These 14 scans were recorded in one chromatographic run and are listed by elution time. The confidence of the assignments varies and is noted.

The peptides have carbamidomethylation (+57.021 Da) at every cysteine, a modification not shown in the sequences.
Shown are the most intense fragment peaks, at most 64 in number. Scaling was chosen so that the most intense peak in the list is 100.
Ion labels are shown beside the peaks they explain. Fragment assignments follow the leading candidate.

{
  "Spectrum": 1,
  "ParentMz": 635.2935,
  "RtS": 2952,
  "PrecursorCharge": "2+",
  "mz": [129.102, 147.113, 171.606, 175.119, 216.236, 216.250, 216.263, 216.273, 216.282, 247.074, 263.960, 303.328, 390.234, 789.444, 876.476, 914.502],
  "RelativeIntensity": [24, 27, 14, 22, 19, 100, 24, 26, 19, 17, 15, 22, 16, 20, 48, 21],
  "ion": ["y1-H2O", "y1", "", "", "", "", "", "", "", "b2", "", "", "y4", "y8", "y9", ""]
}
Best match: MDM[Oxidation]SANTLSGVK
Est. probability: 85%
Could also be: n/a
Molecular formula: C50H88N14O20S2; Mass error: -1.3 ppm; Share of listed intensity explained: 35%; Neutral mass: 1268.572 Da

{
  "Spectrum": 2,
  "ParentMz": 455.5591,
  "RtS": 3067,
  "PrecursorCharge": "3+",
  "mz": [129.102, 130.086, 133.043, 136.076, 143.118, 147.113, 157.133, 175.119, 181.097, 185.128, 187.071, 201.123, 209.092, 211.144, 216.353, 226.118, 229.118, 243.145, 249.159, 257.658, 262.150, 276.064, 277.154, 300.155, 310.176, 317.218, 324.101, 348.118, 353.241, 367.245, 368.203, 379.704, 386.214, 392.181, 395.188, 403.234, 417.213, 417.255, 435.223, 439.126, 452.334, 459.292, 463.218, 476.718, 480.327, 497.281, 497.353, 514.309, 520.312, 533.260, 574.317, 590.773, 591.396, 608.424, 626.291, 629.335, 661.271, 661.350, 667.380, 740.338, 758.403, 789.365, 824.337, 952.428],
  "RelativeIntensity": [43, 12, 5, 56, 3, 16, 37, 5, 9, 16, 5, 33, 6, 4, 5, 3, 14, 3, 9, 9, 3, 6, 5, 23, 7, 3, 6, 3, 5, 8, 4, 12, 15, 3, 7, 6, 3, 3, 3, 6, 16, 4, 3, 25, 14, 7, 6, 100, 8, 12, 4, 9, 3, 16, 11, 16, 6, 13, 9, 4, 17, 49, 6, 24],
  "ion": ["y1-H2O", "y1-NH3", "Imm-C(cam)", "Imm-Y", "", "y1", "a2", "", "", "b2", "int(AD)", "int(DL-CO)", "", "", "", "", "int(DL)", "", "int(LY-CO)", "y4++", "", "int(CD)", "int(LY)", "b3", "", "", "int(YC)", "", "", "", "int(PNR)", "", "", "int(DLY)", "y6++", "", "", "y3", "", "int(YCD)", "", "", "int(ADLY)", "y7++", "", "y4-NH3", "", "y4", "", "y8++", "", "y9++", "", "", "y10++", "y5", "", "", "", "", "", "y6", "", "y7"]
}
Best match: LADLYCDPNRK
Est. probability: 99%
Could also be: n/a
Molecular formula: C58H93N17O19S; Mass error: +0.0 ppm; Share of listed intensity explained: 71%; Neutral mass: 1363.655 Da

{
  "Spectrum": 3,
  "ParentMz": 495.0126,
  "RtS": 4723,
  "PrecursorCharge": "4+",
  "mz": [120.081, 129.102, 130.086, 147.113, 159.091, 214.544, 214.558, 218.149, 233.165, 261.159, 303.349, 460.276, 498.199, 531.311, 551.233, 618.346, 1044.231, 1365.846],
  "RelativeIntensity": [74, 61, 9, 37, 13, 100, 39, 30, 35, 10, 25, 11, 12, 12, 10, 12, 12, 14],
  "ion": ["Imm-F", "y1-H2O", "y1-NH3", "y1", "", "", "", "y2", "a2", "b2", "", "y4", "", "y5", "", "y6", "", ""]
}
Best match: FINDNKDKLGDVSALEAK
Est. probability: 90%
Could also be: n/a
Molecular formula: C86H141N23O30; Mass error: -0.1 ppm; Share of listed intensity explained: 57%; Neutral mass: 1976.021 Da

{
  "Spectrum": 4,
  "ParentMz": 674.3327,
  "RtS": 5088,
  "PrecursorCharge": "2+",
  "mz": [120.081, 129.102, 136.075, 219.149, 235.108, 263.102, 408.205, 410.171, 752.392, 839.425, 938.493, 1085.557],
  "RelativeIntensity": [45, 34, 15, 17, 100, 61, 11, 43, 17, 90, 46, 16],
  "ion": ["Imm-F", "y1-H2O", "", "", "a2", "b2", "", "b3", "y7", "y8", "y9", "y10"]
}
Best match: DFFVSGGESFKK
Est. probability: 90%
Could also be: n/a
Molecular formula: C63H90N14O19; Mass error: +0.1 ppm; Share of listed intensity explained: 91%; Neutral mass: 1346.651 Da

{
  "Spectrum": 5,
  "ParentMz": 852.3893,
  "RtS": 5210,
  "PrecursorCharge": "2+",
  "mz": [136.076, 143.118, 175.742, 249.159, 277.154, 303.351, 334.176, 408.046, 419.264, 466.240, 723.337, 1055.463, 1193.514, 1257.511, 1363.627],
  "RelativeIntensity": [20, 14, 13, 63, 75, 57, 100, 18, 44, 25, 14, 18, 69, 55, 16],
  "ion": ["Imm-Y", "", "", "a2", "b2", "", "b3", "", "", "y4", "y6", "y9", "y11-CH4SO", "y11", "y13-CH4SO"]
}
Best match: YLGISDANM[Oxidation]QEGSFR
Est. probability: 90%
Could also be: n/a
Molecular formula: C72H110N20O26S; Mass error: +1.2 ppm; Share of listed intensity explained: 76%; Neutral mass: 1702.764 Da

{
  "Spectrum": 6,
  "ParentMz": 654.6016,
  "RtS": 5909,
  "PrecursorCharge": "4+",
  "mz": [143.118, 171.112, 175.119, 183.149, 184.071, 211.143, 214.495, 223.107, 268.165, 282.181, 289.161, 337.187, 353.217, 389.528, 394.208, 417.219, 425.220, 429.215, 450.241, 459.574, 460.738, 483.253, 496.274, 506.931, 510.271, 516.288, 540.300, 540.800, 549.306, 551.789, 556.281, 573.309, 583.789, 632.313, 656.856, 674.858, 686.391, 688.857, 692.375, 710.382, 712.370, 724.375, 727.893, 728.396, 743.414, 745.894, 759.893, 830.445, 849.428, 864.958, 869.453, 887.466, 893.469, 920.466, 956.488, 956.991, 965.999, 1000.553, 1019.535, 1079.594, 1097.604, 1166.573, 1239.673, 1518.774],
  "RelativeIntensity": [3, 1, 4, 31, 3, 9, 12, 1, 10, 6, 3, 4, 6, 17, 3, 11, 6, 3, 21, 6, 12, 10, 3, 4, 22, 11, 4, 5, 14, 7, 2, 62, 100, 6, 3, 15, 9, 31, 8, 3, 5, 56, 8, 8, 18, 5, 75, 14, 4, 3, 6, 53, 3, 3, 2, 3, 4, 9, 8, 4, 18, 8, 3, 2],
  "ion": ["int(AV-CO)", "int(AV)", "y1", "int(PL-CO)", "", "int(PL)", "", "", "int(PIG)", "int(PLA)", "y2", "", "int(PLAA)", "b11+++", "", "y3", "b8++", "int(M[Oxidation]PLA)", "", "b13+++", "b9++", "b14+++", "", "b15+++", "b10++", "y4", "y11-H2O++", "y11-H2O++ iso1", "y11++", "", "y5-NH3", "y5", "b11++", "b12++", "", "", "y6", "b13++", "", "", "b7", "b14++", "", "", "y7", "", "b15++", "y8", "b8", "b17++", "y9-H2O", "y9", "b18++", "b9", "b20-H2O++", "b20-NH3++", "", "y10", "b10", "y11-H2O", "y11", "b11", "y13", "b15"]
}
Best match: RLENAGAHAVM[Oxidation]PLAAPIGSGLGVQNR
Est. probability: 99%
Could also be: n/a
Molecular formula: C111H187N37O34S; Mass error: +0.4 ppm; Share of listed intensity explained: 87%; Neutral mass: 2614.377 Da

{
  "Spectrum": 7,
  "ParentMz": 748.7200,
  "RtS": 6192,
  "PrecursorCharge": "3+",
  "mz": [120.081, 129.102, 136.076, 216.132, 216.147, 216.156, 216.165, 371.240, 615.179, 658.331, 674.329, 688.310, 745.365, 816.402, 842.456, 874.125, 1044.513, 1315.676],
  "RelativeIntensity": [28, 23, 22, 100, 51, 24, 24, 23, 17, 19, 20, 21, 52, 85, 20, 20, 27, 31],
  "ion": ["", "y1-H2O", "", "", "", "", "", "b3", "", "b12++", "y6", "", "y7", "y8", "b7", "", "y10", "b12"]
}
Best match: TRIPM[Oxidation]VQSGTIDIAAASMTHK
Est. probability: 90%
Could also be: n/a
Molecular formula: C94H162N28O31S2; Mass error: -0.9 ppm; Share of listed intensity explained: 49%; Neutral mass: 2243.138 Da

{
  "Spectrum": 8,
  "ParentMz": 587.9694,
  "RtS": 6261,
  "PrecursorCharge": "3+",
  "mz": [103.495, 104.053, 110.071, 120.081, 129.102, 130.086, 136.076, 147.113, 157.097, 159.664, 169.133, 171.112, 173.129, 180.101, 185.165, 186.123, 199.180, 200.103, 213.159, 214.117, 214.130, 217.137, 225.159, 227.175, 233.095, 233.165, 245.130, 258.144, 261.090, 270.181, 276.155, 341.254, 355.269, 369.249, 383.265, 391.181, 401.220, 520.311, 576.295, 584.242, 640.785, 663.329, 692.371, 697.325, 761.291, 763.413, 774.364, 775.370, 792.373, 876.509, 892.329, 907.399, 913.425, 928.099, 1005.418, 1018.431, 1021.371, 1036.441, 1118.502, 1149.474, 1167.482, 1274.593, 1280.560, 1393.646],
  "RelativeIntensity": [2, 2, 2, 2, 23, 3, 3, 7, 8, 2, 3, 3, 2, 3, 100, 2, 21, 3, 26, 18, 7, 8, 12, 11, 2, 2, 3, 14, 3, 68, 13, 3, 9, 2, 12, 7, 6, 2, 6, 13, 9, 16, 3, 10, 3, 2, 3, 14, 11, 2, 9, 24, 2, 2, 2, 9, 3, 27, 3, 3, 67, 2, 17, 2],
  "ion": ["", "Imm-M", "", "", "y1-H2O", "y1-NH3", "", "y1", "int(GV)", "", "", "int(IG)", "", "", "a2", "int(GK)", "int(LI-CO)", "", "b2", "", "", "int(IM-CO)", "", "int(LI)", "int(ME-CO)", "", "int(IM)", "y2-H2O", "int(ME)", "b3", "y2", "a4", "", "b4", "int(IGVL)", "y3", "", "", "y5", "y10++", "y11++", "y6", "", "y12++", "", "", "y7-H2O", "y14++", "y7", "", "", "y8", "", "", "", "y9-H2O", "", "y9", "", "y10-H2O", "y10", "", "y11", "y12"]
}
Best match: VIGVLIMEDESGKDEK
Est. probability: 99%
Could also be: n/a
Molecular formula: C75H128N18O28S; Mass error: -0.1 ppm; Share of listed intensity explained: 84%; Neutral mass: 1760.886 Da

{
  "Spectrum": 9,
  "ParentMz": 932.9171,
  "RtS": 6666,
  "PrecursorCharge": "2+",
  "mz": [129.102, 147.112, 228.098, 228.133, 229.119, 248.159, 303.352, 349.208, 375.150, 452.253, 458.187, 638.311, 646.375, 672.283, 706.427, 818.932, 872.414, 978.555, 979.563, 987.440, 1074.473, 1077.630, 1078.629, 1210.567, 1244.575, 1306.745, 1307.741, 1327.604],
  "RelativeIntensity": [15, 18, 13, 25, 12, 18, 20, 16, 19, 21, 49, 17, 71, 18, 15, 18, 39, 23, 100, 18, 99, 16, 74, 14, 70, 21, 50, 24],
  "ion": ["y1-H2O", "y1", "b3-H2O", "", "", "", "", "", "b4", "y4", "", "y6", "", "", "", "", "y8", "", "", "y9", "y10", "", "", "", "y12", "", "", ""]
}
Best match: STGEVM[Oxidation]GISDSFGESFAK
Est. probability: 90%
Could also be: n/a
Molecular formula: C79H121N19O31S; Mass error: -0.0 ppm; Share of listed intensity explained: 36%; Neutral mass: 1863.820 Da

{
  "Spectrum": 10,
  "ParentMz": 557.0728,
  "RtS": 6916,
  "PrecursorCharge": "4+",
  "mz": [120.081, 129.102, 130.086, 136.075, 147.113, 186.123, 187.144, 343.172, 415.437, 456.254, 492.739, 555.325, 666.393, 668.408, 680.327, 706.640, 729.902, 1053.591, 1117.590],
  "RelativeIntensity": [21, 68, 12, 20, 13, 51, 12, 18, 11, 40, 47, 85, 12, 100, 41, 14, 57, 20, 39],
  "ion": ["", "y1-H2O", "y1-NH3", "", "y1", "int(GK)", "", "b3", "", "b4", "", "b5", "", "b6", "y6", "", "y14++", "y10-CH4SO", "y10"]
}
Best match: RADIVIVGVGKPNLITADM[Oxidation]VK
Est. probability: 90%
Could also be: n/a
Molecular formula: C98H173N27O29S; Mass error: +0.3 ppm; Share of listed intensity explained: 80%; Neutral mass: 2224.262 Da

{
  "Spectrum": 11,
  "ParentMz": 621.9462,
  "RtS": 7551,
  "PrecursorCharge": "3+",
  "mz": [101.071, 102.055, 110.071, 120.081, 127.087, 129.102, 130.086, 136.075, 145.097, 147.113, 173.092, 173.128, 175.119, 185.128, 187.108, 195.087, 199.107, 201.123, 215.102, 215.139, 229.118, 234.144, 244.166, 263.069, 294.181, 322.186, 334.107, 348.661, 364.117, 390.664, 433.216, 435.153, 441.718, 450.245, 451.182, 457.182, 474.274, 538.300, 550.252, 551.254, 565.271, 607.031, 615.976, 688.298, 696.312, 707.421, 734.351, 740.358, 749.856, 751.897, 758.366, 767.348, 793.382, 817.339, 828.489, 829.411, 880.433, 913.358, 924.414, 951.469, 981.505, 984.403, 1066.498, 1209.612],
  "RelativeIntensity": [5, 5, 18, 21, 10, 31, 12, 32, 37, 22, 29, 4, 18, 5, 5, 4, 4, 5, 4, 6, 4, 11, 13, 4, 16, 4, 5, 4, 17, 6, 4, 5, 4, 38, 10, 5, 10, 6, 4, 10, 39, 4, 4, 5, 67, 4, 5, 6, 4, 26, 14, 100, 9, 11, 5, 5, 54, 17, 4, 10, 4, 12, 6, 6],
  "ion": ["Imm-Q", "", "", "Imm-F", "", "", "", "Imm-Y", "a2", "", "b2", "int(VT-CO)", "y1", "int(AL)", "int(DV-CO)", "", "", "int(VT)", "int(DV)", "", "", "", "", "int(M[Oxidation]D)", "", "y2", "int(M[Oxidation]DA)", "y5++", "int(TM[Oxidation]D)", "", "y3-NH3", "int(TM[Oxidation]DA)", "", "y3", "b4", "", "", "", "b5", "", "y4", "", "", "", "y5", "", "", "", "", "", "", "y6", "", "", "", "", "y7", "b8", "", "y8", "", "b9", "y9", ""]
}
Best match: TAYDVTM[Oxidation]DALAMDQFR
Est. probability: 99%
Could also be: n/a
Molecular formula: C79H122N20O28S2; Mass error: -0.6 ppm; Share of listed intensity explained: 64%; Neutral mass: 1862.817 Da

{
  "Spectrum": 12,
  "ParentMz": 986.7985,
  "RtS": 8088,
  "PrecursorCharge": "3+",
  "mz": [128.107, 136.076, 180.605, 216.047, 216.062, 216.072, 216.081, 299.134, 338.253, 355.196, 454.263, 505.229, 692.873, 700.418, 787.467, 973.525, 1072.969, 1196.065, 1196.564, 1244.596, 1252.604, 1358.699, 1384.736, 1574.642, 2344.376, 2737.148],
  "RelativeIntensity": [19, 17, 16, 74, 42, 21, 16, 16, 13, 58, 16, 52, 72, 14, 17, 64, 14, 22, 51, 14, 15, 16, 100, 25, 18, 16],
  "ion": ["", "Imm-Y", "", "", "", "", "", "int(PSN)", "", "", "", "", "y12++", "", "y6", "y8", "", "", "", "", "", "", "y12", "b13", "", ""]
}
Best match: GTYSM[Oxidation]VFDHYEEVPSNIADEIIKER
Est. probability: 60%
Could also be: n/a
Neutral mass: 2957.374 Da

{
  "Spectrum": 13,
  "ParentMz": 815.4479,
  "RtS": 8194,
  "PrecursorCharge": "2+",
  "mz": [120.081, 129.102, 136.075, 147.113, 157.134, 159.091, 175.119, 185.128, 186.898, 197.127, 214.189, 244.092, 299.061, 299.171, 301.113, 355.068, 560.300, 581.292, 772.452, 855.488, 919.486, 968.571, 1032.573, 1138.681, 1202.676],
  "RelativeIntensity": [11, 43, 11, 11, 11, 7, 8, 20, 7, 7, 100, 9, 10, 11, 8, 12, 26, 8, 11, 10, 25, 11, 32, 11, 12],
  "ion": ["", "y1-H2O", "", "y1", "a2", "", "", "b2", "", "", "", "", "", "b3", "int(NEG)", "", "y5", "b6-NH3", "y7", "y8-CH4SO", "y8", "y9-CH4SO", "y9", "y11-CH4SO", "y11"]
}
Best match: LANEGIIM[Oxidation]IVAQVDK
Est. probability: 99%
Could also be: n/a
Molecular formula: C71H124N18O23S; Mass error: +0.3 ppm; Share of listed intensity explained: 57%; Neutral mass: 1628.881 Da

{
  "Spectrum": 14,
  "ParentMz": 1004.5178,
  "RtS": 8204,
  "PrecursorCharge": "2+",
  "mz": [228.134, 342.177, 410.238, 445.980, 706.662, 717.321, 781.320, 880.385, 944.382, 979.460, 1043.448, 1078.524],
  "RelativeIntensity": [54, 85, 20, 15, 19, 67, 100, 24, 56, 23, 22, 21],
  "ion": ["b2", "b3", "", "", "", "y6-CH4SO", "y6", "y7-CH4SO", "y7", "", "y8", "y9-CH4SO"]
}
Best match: LNNIIANLVVYPENM[Oxidation]M[Oxidation]K
Est. probability: 90%
Could also be: n/a
Molecular formula: C88H146N22O27S2; Mass error: +2.1 ppm; Share of listed intensity explained: 85%; Neutral mass: 2007.021 Da

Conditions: The sample comes from Nautilia sp. PV-1. Cells lysed in Laemmli buffer with sonication and urea, SDS-PAGE gel bands trypsin-digested, peptides desalted on a precolumn and separated on a 75 µm nano column; label-free spectral counting on Q Exactive HF with nanoelectrospray. Conditions of this sample: strain: PV-1; material: cells; genome: NZ_CP026530. Proteolysis was carried out with trypsin. Mass spectrometer used: Q Exactive HF.